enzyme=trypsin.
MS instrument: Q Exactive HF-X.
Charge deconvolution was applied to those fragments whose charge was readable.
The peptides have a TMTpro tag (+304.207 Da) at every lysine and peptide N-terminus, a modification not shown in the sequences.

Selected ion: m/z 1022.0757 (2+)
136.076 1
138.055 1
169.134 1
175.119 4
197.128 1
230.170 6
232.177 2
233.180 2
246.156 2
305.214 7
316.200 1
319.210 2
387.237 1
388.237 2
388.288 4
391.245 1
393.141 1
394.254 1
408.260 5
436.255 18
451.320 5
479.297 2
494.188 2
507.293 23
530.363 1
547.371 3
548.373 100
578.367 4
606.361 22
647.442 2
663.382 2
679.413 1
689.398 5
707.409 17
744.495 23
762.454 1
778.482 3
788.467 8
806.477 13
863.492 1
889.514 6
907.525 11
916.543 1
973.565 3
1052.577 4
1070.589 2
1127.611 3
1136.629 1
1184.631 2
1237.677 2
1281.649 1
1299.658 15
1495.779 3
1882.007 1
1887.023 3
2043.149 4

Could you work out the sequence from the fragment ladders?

The precursor appears at m/z 1022.0757 with charge 2+; its neutral mass is 2042.137 Da.

The y series goes from the C-terminus, and its starting value is water plus a proton (19.018):
y1 451.320: +432.302 = K(+304.21)
y2 548.373: +97.053 = P
y3 647.442: +99.069 = V
y4 744.495: +97.053 = P
y6 916.543: +172.048 = a gap that could be D + G
y7 973.565: +57.022 = G
y8 1136.629: +163.064 = Y
y9 1237.677: +101.048 = T
End of the y ladder to MH+: 805.47 = unidentified residues

b ladder, starting at 1.007 for a proton, read from the N-terminus:
b1 436.255: +435.248 = M with the terminal +304.21
b2 507.293: +71.038 = A
b3 606.361: +99.068 = V
b4 707.409: +101.048 = T
b5 806.477: +99.068 = V
b6 907.525: +101.048 = T
b7 1070.589: +163.064 = Y
b8 1127.611: +57.022 = G
b9 1184.631: +57.020 = G
b10 1299.658: +115.027 = D
b12 1495.779: +196.121 = a gap that could be P + V
Step from the final b ion to the whole peptide (MH+ - H2O): 529.35 = a gap that could be K(+304.21) + P

MAVTVTYGGDPVPK matches; calculated mass 2042.137 Da.

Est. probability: 99%
Assignments:
m/z 136.076: immonium Y
m/z 169.134: internal-PV-CO
m/z 197.128: internal-PV
m/z 305.214: tag ion
m/z 393.141: internal-YGGD
m/z 408.260: a1
m/z 436.255: b1
m/z 451.320: y1
m/z 479.297: a2
m/z 507.293: b2
m/z 530.363: y2-H2O
m/z 548.373: y2
m/z 578.367: a3
m/z 606.361: b3
m/z 647.442: y3
m/z 679.413: a4
m/z 689.398: b4-H2O
m/z 707.409: b4
m/z 744.495: y4
m/z 778.482: a5
m/z 788.467: b5-H2O
m/z 806.477: b5
m/z 889.514: b6-H2O
m/z 907.525: b6
m/z 916.543: y6
m/z 973.565: y7
m/z 1052.577: b7-H2O
m/z 1070.589: b7
m/z 1127.611: b8
m/z 1136.629: y8
m/z 1184.631: b9
m/z 1237.677: y9
m/z 1281.649: b10-H2O
m/z 1299.658: b10
m/z 1495.779: b12
m/z 2043.149: p